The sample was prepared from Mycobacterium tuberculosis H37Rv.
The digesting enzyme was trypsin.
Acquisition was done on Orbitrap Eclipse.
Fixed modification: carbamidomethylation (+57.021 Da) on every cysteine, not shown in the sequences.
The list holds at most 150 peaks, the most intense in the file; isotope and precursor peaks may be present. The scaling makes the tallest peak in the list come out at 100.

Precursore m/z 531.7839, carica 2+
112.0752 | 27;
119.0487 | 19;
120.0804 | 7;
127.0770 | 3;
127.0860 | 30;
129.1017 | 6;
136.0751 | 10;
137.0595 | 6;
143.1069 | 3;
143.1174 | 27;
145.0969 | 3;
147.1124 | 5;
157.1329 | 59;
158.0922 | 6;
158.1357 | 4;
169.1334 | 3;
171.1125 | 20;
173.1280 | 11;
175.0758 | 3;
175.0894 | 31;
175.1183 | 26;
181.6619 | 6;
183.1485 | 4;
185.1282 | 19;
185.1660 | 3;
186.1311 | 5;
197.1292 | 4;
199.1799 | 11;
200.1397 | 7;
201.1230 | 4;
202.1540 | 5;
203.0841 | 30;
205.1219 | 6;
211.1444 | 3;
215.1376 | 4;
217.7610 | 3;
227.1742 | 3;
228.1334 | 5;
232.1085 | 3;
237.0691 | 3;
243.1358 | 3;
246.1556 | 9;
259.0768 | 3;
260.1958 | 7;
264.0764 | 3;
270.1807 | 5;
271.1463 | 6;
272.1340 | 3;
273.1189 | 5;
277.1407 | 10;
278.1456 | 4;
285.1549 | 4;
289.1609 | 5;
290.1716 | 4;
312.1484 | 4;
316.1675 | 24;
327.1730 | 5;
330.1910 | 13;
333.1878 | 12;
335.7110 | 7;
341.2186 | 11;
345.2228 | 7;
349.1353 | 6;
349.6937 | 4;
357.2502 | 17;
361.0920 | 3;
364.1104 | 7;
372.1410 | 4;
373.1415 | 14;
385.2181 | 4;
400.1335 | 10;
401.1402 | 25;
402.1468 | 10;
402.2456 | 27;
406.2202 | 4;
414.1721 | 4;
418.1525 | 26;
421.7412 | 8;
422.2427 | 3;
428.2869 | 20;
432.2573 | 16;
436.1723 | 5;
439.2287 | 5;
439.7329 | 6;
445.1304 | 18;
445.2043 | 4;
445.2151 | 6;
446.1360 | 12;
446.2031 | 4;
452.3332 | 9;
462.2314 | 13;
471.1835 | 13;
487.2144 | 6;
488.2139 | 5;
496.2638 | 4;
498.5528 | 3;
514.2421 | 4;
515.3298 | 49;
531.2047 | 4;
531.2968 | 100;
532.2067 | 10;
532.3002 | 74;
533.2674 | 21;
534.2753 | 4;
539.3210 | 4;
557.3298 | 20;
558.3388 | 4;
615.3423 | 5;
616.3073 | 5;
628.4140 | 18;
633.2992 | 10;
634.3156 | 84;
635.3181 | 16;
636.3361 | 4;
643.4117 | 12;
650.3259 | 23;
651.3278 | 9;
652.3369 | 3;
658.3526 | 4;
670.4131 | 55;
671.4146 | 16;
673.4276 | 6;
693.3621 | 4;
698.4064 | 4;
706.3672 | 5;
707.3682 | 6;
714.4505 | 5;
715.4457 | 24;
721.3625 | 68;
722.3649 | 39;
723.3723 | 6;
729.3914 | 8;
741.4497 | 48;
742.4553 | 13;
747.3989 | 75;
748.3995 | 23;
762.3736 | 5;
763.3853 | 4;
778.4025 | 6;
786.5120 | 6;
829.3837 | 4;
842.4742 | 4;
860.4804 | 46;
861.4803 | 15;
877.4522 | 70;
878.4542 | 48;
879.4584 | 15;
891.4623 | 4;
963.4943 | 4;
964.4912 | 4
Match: AMILTAEGTR
ID confidence: high, 99%
Modified residues: none; Theoretical neutral mass: 1061.5539 Da; Precursor mass error: -0.6 ppm; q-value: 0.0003; Measured neutral mass: 1061.553 Da; Order taken from the database: T5-A6, G8-T9
Ions assigned: y1-NH3 158.0922; a2 175.0894; y1 175.1183; b2 203.0841; b3 316.1675; y3 333.1878; y8-H2O(2+) 421.7412; y8-H2O(2+) M+1 422.2427; y4-NH3 445.2043; y4 462.2314; y9(2+) 496.2638; y6-H2O 616.3073; y6 634.3156; y6 M+1 635.3181; y7-H2O 729.3914; y7 747.3989; y7 M+1 748.3995; y8-H2O 842.4742; y8 860.4804; y8 M+1 861.4803